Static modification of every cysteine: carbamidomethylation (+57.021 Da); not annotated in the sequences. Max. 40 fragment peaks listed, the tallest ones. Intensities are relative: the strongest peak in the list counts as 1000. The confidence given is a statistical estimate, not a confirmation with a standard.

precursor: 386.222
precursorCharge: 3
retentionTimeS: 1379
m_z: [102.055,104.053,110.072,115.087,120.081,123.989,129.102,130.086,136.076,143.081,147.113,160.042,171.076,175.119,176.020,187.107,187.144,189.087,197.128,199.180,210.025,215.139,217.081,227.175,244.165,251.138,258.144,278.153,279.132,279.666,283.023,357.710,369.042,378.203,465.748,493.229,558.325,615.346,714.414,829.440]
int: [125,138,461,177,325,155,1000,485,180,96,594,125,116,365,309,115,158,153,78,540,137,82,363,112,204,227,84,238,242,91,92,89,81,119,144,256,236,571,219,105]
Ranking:
1) LLTDVGPAKDK: near certain
Mods: none
Formula: C51H89N13O17
Share of listed intensity explained: 46%
Precursor neutral mass: 1155.644 Da
Stretches of unproven order: P7-D10
Marked peaks:
129.10  y1-H2O
147.11  y1
615.35  y6
199.18  a2
130.09  y1-NH3
558.33  y5
714.41  y7
465.75  y9++
187.11  y3-NH3++
227.18  b2
829.44  y8
279.67  y5++
357.71  y7++

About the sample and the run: The sample was prepared from Homo sapiens. Recorded for this sample: material: ejaculated spermatozoa. Cleaved with trypsin. Which fragmentation method? HCD.